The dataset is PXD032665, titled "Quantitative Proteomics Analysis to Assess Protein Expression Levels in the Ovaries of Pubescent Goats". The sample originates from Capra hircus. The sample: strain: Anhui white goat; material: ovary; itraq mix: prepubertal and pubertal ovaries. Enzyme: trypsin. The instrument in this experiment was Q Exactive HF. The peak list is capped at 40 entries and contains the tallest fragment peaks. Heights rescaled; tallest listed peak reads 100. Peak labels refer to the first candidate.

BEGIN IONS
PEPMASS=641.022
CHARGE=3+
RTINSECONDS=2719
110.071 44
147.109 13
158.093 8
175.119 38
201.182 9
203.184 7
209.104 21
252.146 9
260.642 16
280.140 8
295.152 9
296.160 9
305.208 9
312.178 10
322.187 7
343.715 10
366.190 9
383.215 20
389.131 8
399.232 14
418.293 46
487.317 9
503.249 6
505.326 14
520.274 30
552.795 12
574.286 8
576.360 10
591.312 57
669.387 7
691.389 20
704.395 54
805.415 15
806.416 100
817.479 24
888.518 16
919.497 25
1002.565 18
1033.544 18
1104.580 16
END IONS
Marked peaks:
  175.119 y1
  312.178 y2
  383.215 y3
  520.274 y4
  260.642 y4^2+
  591.312 y5
  296.160 y5^2+
  704.395 y6
  817.479 y7
  888.518 y8
  1002.565 y9
  418.293 b1
  505.326 b2
  576.360 b3
  691.389 b4
  806.416 b5
  919.497 b6
  1033.544 b7
  1104.580 b8
  158.093 y1-NH3
  295.152 y2-NH3
  366.190 y3-NH3
  503.249 y4-NH3
  574.286 y5-NH3
  487.317 b2-H2O
  209.104 int(AH)
  280.140 int(AHA)
  322.187 int(IAH)
  389.131 int(SADD)
  110.071 immonium H
Proposed peptides:
* (itraq8)-LSADDLNALIAHAHR	99%
Molecular formula: C76[13C]7H137N26[15N]O25
Share of listed intensity explained: 87%
Bond coverage: 14 of 14
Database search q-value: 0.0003